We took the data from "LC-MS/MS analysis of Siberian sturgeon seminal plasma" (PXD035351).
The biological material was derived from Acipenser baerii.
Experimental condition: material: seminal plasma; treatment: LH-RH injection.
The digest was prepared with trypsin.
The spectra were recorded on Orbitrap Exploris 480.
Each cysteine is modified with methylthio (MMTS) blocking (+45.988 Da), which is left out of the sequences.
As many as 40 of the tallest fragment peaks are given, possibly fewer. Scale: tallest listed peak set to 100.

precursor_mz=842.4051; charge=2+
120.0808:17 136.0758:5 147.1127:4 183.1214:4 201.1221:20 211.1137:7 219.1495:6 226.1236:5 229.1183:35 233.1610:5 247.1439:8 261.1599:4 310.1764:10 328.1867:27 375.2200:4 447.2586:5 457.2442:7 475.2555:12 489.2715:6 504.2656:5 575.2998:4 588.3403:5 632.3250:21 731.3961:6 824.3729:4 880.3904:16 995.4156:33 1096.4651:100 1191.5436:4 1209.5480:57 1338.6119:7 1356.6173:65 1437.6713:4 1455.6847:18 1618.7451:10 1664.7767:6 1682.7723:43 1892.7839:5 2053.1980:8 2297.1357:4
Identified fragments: 147.1127 y1 +K, 375.2200 y3 +VE, 504.2656 y4 +E, 575.2998 y5 +A, 632.3250 y6 +G, 731.3961 y7 +V, 880.3904 y8 +C, 995.4156 y9 +D, 1096.4651 y10 +T, 1209.5480 y11 +L, 1356.6173 y12 +F, 1455.6847 y13 +V, 229.1183 b2 +EV, 328.1867 b3 +V, 475.2555 b4 +F, 588.3403 b5 +L, 1191.5436 y11-H2O, 1338.6119 y12-H2O, 1437.6713 y13-H2O, 310.1764 b3-H2O, 457.2442 b4-H2O, 201.1221 a2, 447.2586 a4, 219.1495 internal-VF-CO, 247.1439 internal-VF, 261.1599 internal-FL, 120.0808 immonium F
Candidate: EVVFLTDCVGAEVEK [99%]
Precursor mass error: +3.6 ppm
Intensity explained: 82%
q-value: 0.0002